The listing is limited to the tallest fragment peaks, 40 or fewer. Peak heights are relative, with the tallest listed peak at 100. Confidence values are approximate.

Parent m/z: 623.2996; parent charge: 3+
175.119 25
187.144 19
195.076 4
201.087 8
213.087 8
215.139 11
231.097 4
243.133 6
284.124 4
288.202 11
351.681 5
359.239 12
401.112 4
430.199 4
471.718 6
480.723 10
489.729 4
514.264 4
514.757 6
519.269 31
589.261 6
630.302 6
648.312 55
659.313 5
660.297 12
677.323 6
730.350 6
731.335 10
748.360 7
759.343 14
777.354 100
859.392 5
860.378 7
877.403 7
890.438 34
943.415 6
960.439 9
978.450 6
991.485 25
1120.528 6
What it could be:
#1 QGKYEAAETLEEC(+57.02)ALR: 99%
Calculated monoisotopic mass: 1866.8782 Da
Intensity explained: 93%
Backbone bonds with an ion: 10 of 15
Protein match: Kinesin light chain (P46825)
Protein positions: 484-499
Order taken from the database: Q1-A6
Peak identities: 175.119 [y1], 187.144 [TL-CO internal], 201.087 [EA internal], 213.087 [ET-H2O internal], 215.139 [TL internal], 231.097 [ET internal], 243.133 [LE internal], 288.202 [y2], 359.239 [y3], 430.199 [b8-H2O++], 480.723 [b9-H2O++], 489.729 [b9++], 519.269 [y4], 589.261 [b5-NH3], 630.302 [y5-H2O], 648.312 [y5], 659.313 [b6-H2O], 660.297 [b6-NH3], 677.323 [b6], 730.350 [b7-H2O], 731.335 [b7-NH3], 748.360 [b7], 759.343 [y6-H2O], 777.354 [y6], 859.392 [b8-H2O], 860.378 [b8-NH3], 877.403 [b8], 890.438 [y7], 960.439 [b9-H2O], 978.450 [b9], 991.485 [y8], 1120.528 [y9]

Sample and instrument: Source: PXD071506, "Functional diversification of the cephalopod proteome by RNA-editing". Species in the dataset: Homo sapiens and Doryteuthis pealeii. Digestion protease: trypsin. Instrument: Orbitrap Exploris 480, HCD.